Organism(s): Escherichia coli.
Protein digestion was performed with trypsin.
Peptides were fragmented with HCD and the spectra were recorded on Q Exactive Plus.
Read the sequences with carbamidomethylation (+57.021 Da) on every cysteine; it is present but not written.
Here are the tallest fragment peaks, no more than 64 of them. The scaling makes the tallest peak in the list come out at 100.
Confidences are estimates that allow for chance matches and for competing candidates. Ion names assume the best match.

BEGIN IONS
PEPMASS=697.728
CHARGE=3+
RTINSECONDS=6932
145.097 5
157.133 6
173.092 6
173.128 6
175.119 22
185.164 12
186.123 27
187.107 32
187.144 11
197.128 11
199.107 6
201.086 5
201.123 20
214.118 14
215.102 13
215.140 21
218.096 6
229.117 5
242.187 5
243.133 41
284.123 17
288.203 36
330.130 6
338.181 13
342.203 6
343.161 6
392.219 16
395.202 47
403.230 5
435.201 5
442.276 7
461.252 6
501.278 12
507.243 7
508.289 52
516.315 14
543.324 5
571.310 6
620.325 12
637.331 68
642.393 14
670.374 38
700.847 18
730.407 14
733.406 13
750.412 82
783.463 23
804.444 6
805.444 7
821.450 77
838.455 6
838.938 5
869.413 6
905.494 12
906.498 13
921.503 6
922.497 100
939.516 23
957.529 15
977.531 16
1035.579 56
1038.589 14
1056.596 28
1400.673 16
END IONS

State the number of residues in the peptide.
Its length is 19 residues.

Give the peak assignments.
922.50 (y8+), 750.41 (y6+), 821.45 (y7+), 637.33 (y5+), 1035.58 (y9+), 508.29 (y4+), 395.20 (y3+), 243.13 (internal LE), 670.37 (b6+), 187.11 (internal SV), 1056.60 (b10+), 783.46 (b7+), 939.52 (b9-H2O+), 175.12 (y1+), 215.14 (internal IT), 201.12 (internal IS), 957.53 (b9+), 1038.59 (b10-H2O+), 215.10 (internal DV), 338.18 (y2+), 197.13 (internal IT-H2O), 187.14 (internal IT-CO), 571.31 (b5+), 330.13 (internal DDV), 173.09 (internal TA), 173.13 (internal IS-CO), 145.10 (internal TA-CO), 242.19 (b2+)

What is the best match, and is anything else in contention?
LKDDVVISSVITALELGYR
ID confidence: 99%
Other possibilities: none close